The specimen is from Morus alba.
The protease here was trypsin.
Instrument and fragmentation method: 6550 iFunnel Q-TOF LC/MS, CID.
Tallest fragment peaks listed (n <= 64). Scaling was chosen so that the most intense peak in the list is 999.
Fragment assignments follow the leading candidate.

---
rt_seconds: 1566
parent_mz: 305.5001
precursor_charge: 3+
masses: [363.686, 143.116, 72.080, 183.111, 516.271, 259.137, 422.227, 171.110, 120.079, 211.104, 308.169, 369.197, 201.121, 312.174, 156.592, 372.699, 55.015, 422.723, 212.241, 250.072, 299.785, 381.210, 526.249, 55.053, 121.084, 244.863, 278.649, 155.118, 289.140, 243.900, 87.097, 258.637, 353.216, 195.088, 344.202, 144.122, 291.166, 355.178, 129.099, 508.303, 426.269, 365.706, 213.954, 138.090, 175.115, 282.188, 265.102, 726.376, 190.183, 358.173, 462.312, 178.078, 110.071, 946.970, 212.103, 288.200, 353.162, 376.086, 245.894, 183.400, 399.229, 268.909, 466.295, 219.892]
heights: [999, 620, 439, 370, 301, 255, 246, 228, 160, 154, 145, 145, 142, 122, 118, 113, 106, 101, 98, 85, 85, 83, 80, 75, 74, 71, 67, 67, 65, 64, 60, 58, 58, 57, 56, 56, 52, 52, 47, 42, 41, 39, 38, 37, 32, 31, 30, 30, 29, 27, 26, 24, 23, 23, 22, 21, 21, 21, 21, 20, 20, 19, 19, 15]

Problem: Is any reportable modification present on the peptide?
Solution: Yes (formylation on T3).

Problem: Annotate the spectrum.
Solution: [(312.174, "y2"), (156.592, "y2++"), (369.197, "y3"), (516.271, "y4"), (258.637, "y4++"), (308.169, "y5++"), (372.699, "y6++"), (422.227, "y7++"), (171.110, "b2"), (399.229, "b4"), (726.376, "y6-H2O"), (363.686, "y6-H2O++"), (381.210, "b4-H2O"), (143.116, "a2"), (195.088, "GH internal"), (72.080, "V immonium"), (110.071, "H immonium"), (120.079, "F immonium")]

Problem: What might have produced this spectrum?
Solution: AVT(+27.99)VFGHR
Estimated confidence: 0.90

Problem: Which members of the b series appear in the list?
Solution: b2 and b4.

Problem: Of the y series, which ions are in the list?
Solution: y2, y3, y4, y5, y6 and y7.

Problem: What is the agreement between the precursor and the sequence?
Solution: Theory gives m/z 305.4996; the error is then +1.6 ppm.

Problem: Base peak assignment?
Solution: The identity of the m/z 363.686 peak is y6-H2O++: the last 6 residues (TVFGHR), charge 2+ after loss of water.